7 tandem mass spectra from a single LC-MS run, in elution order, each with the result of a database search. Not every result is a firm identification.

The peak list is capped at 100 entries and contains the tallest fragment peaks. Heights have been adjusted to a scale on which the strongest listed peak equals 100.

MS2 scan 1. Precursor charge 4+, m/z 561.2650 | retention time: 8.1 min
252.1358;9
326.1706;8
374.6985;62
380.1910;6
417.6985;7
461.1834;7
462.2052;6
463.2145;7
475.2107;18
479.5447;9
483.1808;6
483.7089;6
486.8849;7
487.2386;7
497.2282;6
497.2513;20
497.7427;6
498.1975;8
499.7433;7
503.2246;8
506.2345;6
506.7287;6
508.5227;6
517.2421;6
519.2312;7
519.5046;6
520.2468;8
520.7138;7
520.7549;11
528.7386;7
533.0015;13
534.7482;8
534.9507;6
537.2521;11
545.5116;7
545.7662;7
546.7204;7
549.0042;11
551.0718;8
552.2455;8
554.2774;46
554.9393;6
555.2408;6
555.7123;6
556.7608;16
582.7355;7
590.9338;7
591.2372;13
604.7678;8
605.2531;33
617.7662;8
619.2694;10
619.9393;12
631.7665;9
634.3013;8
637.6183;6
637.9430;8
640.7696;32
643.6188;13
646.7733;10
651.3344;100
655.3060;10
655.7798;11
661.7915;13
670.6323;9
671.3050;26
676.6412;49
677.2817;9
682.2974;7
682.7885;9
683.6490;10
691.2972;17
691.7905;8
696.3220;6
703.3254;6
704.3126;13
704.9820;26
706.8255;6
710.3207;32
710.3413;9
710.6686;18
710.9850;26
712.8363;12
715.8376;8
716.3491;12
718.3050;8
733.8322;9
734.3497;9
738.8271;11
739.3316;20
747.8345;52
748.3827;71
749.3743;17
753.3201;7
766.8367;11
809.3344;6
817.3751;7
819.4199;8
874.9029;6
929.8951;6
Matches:
- (cam)-LTVASHEEM(ox)HNTAPPGQGHR	moderate
What each peak is:
ion	m/z
y(4)	497.2513
y(5) +G	554.2774
y(6) +P	651.3344
y(6)^2	326.1706
y(7) +P	748.3827
y(7)^2	374.6985
y(8) +A	819.4199
b(10)^2	604.7678
b(11)^2 +N	661.7915
b(12)^3 +T	475.2107
b(13)^2 +A	747.8345
y(5)-NH3	537.2521
y(6)-NH3	634.3013
b(12)-H2O^2	703.3254
b(13)-H2O^2	738.8271
b(13)-NH3^2	739.3316
precursor-H2O^4	556.7608
internal-PPG	252.1358
internal-PPGQ	380.1910
internal-SHEE	483.1808

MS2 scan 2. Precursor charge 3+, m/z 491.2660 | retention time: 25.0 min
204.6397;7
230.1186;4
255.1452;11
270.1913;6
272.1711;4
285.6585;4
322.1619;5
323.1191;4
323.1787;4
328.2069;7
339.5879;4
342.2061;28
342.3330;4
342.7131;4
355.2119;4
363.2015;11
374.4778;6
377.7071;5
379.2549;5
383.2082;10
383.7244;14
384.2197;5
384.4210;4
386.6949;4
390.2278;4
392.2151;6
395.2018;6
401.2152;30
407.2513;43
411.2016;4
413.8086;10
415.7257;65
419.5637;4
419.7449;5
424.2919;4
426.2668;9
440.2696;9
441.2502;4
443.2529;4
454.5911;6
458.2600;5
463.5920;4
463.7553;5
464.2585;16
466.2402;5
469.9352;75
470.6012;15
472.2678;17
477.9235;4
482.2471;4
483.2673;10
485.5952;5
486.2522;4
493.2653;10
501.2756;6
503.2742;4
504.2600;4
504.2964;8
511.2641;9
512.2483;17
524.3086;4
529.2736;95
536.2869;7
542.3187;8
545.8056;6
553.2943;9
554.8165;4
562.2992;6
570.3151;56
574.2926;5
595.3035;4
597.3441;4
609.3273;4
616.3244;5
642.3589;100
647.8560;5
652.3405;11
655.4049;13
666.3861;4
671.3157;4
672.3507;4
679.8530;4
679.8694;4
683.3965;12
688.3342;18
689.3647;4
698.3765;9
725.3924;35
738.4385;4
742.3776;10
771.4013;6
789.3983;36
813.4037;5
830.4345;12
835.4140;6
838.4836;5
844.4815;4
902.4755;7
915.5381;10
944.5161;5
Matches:
- IRHYLM(ox)LQT(fo)PR	high
Cleavages seen: 9 of 10
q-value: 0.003
What each peak is:
ion	m/z
y(2) +PR	272.1711
y(3) +T(fo)	401.2152
y(4) +Q	529.2736
y(5) +L	642.3589
y(6) +M(ox)	789.3983
y(6)^2	395.2018
y(7) +L	902.4755
y(10)^2 +RHY	679.8530
b(2) +IR	270.1913
b(3) +H	407.2513
b(4) +Y	570.3151
b(4)^2	285.6585
b(5) +L	683.3965
b(5)^2	342.2061
b(6) +M(ox)	830.4345
b(6)^2	415.7257
b(7)^2 +L	472.2678
b(8)^2 +Q	536.2869
y(2)-NH3	255.1452
y(3)-H2O	383.2082
y(4)-H2O	511.2641
y(4)-NH3	512.2483
y(6)-CH4SO	725.3924
y(6)-CH4SO^2	363.2015
y(7)-CH4SO	838.4836
y(10)-CH4SO^2	647.8560
b(3)-NH3	390.2278
b(4)-NH3	553.2943
b(6)-NH3	813.4037
b(7)-NH3^2	463.7553
a(3)	379.2549
a(4)	542.3187
a(5)	655.4049
precursor-CH4SO^3	469.9352
precursor-NH3^3	485.5952

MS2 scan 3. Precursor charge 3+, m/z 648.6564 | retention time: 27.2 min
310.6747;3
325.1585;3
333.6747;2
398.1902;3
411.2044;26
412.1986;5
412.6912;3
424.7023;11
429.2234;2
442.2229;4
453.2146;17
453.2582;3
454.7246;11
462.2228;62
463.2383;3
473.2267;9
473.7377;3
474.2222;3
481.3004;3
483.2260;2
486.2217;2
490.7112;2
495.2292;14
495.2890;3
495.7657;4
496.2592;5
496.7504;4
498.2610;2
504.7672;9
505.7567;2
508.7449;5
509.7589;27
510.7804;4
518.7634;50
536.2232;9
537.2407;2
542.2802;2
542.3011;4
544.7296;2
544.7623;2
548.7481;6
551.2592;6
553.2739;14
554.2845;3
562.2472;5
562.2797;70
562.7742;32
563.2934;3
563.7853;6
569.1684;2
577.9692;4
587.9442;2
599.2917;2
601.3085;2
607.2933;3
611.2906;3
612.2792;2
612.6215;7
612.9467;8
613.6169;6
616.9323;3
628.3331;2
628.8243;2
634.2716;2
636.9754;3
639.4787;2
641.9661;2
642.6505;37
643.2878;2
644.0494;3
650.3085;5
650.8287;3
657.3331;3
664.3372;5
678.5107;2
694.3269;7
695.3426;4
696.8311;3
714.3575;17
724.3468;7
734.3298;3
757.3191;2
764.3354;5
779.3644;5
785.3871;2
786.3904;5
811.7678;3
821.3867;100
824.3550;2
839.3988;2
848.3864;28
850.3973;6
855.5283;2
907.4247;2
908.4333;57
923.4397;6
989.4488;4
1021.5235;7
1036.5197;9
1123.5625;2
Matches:
- GHRDVQ(deam)QTLSPGDELYK	low
What each peak is:
ion	m/z
y(6)	724.3468
y(7)^2 +P	411.2044
y(8) +S	908.4333
y(8)^2	454.7246
y(9) +L	1021.5235
b(6)	694.3269
b(8) +QT	923.4397
b(8)^2	462.2228
b(9) +L	1036.5197
b(9)^2	518.7634
b(10) +S	1123.5625
b(10)^2	562.2797
b(13)^2 +PGD	696.8311
y(5)-NH3	650.3085
y(5)-H2O^2	325.1585
b(8)-H2O^2	453.2146
b(9)-H2O^2	509.7589
b(10)-H2O^2	553.2739
precursor-H2O^3	642.6505

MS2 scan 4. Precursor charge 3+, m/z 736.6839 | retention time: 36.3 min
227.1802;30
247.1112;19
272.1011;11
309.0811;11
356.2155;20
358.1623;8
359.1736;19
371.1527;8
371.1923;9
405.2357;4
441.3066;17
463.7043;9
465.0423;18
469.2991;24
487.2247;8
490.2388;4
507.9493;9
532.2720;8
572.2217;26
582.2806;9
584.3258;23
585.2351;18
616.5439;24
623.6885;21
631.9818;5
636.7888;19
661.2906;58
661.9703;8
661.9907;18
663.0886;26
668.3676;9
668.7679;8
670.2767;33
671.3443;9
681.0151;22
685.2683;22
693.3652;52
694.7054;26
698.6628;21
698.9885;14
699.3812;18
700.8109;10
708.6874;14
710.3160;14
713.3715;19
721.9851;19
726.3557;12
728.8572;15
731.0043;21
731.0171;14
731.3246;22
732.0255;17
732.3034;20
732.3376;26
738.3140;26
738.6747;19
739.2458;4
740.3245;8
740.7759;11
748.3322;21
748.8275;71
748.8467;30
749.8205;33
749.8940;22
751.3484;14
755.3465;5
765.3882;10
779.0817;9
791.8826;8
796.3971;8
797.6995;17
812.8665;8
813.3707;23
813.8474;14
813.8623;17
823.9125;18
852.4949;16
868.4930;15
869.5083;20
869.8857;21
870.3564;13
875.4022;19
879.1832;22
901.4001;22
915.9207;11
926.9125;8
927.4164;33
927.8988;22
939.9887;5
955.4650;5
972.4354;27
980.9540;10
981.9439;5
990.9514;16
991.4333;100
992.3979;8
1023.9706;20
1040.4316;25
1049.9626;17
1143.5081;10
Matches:
- LLELDQ(deam)PPQDDEDPDSPKR	low
- LLELDQPPQ(deam)DDEDPDSPKR	very low
The doubt is over which residue is modified.
What each peak is (best match):
ion	m/z
y(6)	699.3812
y(13)^2	748.3322
y(14)^2 +Q(deam)	812.8665
y(15)^2 +D	870.3564
y(16)^2 +L	926.9125
y(17)^2 +E	991.4333
y(17)^3	661.2906
y(18)^3 +L	698.9885
b(3) +LLE	356.2155
b(4) +L	469.2991
b(5) +D	584.3258
b(6) +Q(deam)	713.3715
y(7)-H2O	796.3971
a(4)	441.3066
precursor-NH3^3	731.0043

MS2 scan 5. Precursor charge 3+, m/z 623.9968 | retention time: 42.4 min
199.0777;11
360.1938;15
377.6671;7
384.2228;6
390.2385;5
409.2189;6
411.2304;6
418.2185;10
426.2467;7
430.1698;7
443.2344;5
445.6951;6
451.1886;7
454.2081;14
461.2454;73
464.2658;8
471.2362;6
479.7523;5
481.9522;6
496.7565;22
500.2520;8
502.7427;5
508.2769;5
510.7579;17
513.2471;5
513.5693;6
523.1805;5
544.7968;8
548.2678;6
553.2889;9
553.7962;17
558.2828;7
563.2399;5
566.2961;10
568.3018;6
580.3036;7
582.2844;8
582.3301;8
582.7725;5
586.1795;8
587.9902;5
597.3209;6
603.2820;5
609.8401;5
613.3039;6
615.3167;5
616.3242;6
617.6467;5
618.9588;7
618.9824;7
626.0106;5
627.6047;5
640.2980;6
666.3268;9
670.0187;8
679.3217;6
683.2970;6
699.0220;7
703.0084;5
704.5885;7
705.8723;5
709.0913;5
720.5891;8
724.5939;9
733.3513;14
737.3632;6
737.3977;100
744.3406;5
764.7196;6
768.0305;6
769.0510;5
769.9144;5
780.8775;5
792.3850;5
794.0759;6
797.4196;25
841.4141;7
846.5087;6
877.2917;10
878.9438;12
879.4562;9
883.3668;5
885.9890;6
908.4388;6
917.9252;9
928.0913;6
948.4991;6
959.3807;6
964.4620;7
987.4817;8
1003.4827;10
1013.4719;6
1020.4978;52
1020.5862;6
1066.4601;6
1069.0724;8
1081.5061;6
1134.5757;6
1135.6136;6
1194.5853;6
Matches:
- LYNTK(cam)DDLLLYTNAR	low
- LYNTKD(cam)DLLLYTNAR	very low
- LYNTKDD(cam)LLLYTNAR	very low
The doubt is over which residue is modified.
What each peak is (best match):
ion	m/z
y(3) +NAR	360.1938
y(4) +T	461.2454
y(6) +LY	737.3977
y(10)^2	597.3209
y(13)^2 +NTK(cam)	797.4196
y(14)^2 +Y	878.9438
b(6)	792.3850
b(7)^2 +D	454.2081
b(8) +L	1020.4978
b(8)^2	510.7579
y(4)-H2O	443.2344
b(7)-NH3^2	445.6951
b(8)-NH3	1003.4827
b(9)-H2O^2	558.2828
b(10)-NH3^2	615.3167
internal-LLY	390.2385

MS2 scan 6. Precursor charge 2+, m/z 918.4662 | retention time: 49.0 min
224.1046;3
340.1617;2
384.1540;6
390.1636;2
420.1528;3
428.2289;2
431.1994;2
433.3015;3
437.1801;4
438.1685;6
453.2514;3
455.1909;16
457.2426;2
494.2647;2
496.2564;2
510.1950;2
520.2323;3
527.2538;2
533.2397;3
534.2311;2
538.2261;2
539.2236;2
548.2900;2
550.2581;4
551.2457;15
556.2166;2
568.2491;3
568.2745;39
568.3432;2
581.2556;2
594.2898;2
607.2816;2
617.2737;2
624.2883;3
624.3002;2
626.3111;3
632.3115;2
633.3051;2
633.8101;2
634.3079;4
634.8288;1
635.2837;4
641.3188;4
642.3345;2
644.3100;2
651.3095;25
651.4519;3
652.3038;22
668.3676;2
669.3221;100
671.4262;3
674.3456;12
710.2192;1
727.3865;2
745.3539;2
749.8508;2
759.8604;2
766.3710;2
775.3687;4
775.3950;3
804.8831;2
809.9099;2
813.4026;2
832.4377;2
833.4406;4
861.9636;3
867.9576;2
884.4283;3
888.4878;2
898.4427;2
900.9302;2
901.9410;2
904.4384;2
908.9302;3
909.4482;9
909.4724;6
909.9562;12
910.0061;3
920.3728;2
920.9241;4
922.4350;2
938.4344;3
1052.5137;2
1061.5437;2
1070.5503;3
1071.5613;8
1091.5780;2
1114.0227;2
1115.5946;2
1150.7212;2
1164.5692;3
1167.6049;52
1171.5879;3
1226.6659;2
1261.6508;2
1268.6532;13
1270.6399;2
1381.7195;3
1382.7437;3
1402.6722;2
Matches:
- DGPNALTPPPTTPEW(ox)VK	very low
What each peak is:
ion	m/z
y(5)	674.3456
y(6) +T	775.3950
y(9) +PPT	1070.5503
y(10) +P	1167.6049
y(11) +T	1268.6532
y(11)^2	634.8288
y(12) +L	1381.7195
y(15)^2 +PNA	832.4377
b(4)	384.1540
b(5) +A	455.1909
b(6) +L	568.2745
b(7) +T	669.3221
b(8) +P	766.3710
b(11) +PPT	1061.5437
y(11)-NH3^2	626.3111
b(5)-H2O	437.1801
b(5)-NH3	438.1685
b(6)-H2O	550.2581
b(6)-NH3	551.2457
b(7)-H2O	651.3095
b(7)-NH3	652.3038
precursor-H2O^2	909.4482
precursor-NH3^2	909.9562
internal-GPNA	340.1617
internal-PPPTT	494.2647

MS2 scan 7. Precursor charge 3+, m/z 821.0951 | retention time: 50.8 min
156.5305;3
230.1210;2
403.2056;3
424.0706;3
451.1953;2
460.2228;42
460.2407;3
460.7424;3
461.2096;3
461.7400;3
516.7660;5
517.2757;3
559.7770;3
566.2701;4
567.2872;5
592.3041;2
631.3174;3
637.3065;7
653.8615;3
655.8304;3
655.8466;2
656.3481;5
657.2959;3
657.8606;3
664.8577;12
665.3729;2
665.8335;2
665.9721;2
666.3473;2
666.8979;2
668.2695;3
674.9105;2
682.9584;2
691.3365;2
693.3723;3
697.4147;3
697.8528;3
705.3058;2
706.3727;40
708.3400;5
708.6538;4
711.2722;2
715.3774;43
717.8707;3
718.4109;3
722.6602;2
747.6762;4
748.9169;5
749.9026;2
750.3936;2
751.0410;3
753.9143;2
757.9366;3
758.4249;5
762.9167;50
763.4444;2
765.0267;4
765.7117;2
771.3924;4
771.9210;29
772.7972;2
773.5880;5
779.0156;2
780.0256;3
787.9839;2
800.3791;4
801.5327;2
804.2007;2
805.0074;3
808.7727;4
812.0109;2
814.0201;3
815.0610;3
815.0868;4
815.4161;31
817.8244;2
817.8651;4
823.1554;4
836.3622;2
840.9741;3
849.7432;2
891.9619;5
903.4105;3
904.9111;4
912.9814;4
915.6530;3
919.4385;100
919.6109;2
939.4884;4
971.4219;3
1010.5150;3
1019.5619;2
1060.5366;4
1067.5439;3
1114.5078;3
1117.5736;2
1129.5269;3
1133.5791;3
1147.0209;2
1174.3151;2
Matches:
- IN(deam)LTTNKVDLSQTLPNAAYNNR	low
- INLTTN(deam)KVDLSQTLPNAAYNNR	very low
- INLTTNKVDLSQ(deam)TLPNAAYNNR	very low
The doubt is over which residue is modified.
What each peak is (best match):
ion	m/z
y(3) +NNR	403.2056
y(4) +Y	566.2701
y(5) +A	637.3065
y(6) +A	708.3400
y(8) +PN	919.4385
y(8)^2	460.2228
y(9)^2 +L	516.7660
y(10) +T	1133.5791
y(10)^2	567.2872
y(11)^2 +Q	631.3174
y(19)^2	1060.5366
b(12)^2	664.8577
b(13)^2 +T	715.3774
b(14)^2 +L	771.9210
b(17)^2 +PNA	912.9814
y(12)-H2O^2	665.8335
b(12)-H2O^2	655.8466
b(12)-NH3^2	656.3481
b(13)-H2O^2	706.3727
b(14)-H2O^2	762.9167
precursor-H2O^3	815.0868
precursor-NH3^3	815.4161

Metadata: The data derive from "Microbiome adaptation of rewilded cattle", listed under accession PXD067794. Taxon: Bos taurus. Sample details: material: feces; setting: rewilded free-ranging herd, forest and coastal foraging; extract: microbial cell protein, in-gel tryptic digest. The digest was prepared with trypsin. Note that the instrument was timsTOF Pro.